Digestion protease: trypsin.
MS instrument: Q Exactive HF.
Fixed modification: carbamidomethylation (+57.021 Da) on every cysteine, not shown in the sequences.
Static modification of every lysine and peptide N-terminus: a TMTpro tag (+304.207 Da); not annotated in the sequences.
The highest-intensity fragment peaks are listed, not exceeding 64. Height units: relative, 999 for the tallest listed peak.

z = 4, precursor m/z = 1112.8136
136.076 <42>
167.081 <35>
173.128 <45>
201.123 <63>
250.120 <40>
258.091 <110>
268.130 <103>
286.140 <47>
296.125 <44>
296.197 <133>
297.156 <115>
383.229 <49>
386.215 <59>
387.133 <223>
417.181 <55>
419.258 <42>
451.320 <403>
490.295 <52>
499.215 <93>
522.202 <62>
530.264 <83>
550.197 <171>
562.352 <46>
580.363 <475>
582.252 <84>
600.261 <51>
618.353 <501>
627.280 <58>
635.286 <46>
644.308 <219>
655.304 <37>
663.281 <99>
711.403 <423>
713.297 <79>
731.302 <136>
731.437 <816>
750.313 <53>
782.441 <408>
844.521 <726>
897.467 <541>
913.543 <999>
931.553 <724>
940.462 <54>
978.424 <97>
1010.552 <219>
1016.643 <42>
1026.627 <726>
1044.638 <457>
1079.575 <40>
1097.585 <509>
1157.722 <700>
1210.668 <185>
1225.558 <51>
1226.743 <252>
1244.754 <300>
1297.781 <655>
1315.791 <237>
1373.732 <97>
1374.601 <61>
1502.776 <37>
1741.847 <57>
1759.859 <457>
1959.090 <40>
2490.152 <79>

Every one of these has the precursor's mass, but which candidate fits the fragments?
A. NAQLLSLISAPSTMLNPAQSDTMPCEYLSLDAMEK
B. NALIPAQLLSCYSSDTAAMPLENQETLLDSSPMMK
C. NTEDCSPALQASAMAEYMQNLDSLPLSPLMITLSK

Option A, NAQLLSLISAPSTMLNPAQSDTMPCEYLSLDAMEK.

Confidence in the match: secure
Fragment assignments:
immonium Y: 136.08
int(LS-CO): 173.13
int(LS): 201.12
int(PC): 258.09
int(PST-H2O): 268.13
int(PST): 286.14
int(PAQ): 297.16
int(PCE): 387.13
int(PSTM): 417.18
b(1): 419.26
y(1): 451.32
b(2): 490.30
int(PAQSD): 499.22
int(PSTML): 530.26
int(PCEY): 550.20
y(2)-H2O: 562.35
y(2): 580.36
int(PAQSDT): 600.26
b(3): 618.35
int(PSTMLN): 644.31
int(PCEYL): 663.28
y(3): 711.40
b(4): 731.44
int(PCEYLS): 750.31
y(4): 782.44
b(5): 844.52
y(5): 897.47
b(6)-H2O: 913.54
b(6): 931.55
y(6): 1010.55
a(7): 1016.64
b(7)-H2O: 1026.63
b(7): 1044.64
y(7)-H2O: 1079.58
y(7): 1097.59
b(8): 1157.72
y(8): 1210.67
b(9)-H2O: 1226.74
b(9): 1244.75
b(10)-H2O: 1297.78
b(10): 1315.79
y(9): 1373.73
y(10): 1502.78
y(12)-H2O: 1741.85
y(12): 1759.86
b(16): 1959.09
y(19): 2490.15